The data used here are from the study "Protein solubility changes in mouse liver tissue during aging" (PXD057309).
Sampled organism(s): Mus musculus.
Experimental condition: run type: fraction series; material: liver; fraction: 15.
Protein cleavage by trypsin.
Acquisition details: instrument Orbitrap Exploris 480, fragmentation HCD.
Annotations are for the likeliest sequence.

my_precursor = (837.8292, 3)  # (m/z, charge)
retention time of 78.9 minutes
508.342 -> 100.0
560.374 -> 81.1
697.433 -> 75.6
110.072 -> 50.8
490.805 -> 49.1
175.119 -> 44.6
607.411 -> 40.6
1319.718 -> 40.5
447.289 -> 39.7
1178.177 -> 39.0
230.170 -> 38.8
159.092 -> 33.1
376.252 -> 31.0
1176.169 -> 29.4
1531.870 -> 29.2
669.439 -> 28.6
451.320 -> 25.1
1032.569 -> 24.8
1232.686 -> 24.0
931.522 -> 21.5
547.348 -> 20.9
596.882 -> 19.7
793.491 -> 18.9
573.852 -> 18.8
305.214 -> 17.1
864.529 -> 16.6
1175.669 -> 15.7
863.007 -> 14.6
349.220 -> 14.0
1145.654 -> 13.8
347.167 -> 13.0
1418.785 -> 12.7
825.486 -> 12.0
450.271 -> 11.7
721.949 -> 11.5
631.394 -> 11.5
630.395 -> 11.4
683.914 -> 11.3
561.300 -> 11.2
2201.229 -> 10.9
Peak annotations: 175.119 [y1 +R]; 347.167 [y3 +GD]; 561.300 [y5 +TI]; 931.522 [y9]; 1032.569 [y10 +T]; 1145.654 [y11 +L]; 1232.686 [y12 +S]; 1319.718 [y13 +S]; 1418.785 [y14 +V]; 1531.870 [y15 +L]; 376.252 [b1 +[TMTpro]-A]; 490.805 [b4++ +GK[TMTpro]D]; 547.348 [b5++ +L]; 596.882 [b6++ +V]; 683.914 [b8++ +SS]; 863.007 [b12++]; 631.394 [b7-H2O++]; 825.486 [b11-H2O++]; 305.214 [tag ion]
Best hit: [TMTpro]-AGK[TMTpro]DLVSSLTSGLLTIGDR (confidence 99%)
PTMs: a TMTpro tag on the N-terminus and a TMTpro tag on K3
Error: +3.7 ppm
Intensity explained: 37%
Cleavages seen: 12 of 18
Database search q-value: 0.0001
Protein match: ATP-citrate synthase (Acly, Q91V92)
Protein positions: 906-924
Species: Mus musculus
Residues the ladder does not order: G2-D4, S11-G12, T15-I16, G17-D18